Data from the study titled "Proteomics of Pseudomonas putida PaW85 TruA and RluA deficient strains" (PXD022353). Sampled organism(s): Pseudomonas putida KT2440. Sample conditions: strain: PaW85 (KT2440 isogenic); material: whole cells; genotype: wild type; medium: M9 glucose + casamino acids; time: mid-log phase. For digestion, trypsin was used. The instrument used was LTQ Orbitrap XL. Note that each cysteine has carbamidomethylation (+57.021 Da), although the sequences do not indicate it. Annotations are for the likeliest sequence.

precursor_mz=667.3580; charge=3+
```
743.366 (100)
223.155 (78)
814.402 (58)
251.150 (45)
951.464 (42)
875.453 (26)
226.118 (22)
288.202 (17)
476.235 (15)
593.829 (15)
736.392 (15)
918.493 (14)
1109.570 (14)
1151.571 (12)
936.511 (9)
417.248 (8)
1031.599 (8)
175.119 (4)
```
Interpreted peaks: 175.12 = y1 +R | 288.20 = y2 +L | 417.25 = y3 +E | 743.37 = y6 +PND | 814.40 = y7 +A | 951.46 = y8 +H | 476.24 = y8^2+ | 1151.57 = y10 +SL | 875.45 = y16^2+ | 251.15 = b2 +HI | 736.39 = b7 | 936.51 = b9 +LS | 593.83 = b11^2+ +LH | 918.49 = b9-H2O | 1031.60 = b10-H2O | 223.16 = a2
Matches:
- HIDVSLALSLHAPNDELR (confidence 0.99)
Mods: none
Chemical formula: C87H142N26O28
Monoisotopic mass: 1999.0487 Da
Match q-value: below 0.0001
Protein's organism: Pseudomonas putida
Observed mass: 1999.052 Da